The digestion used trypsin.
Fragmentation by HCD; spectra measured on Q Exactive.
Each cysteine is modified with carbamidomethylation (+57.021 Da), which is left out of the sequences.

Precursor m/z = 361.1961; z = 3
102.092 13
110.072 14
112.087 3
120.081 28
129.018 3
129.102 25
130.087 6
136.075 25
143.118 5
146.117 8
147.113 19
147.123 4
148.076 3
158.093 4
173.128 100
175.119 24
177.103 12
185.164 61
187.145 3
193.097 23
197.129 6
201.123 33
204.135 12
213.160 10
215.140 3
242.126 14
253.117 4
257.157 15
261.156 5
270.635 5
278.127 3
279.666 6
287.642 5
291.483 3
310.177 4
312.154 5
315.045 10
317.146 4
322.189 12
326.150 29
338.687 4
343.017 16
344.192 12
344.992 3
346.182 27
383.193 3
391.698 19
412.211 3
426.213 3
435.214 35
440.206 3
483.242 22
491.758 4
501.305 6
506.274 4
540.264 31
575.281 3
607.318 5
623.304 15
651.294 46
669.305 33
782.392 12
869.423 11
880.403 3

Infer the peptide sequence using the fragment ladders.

The neutral mass calculated from the precursor m/z 361.1961 and charge 3+ is 1080.566 Da.

The y series is read from the C-terminus and starts from water plus a proton (19.018):
y1 175.119: +156.101 = R
y3 346.182: +171.063 = tentatively G + N, order unknown
y4 483.242: +137.060 = H
y5 540.264: +57.022 = G
y6 669.305: +129.041 = perhaps E
y7 782.392: +113.087 = L/I
y8 869.423: +87.031 = S
Delta (MH+ - last y): 212.15 = tentatively L/I + V, order unknown

Combined: [gap 212.15]SL[gap 129.041]GH[gap 171.063]R. These steps give only the mass of each gap. I and L are not distinguished.

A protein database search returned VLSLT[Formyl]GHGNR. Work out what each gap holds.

212.15: VL, 212.152 by calculation
129.041: T[Formyl], 129.043 by calculation
171.063: GN, 171.064 by calculation
Whole peptide: calculated 1080.568 Da, measured 1080.566.

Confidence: 90%
What each peak is: 173.128 -> int(LS-CO), 185.164 -> a2, 651.294 -> y6-H2O, 435.214 -> y8++, 669.305 -> y6, 201.123 -> int(LS), 540.264 -> y5, 326.150 -> y6-H2O++, 346.182 -> y3, 175.119 -> y1, 483.242 -> y4, 391.698 -> y7++, 110.072 -> imm(H), 242.126 -> y4++, 782.392 -> y7, 869.423 -> y8, 213.160 -> b2, 270.635 -> y5++, 158.093 -> y1-NH3, 491.758 -> y9++, 112.087 -> imm(R-NH3), 426.213 -> y8-H2O++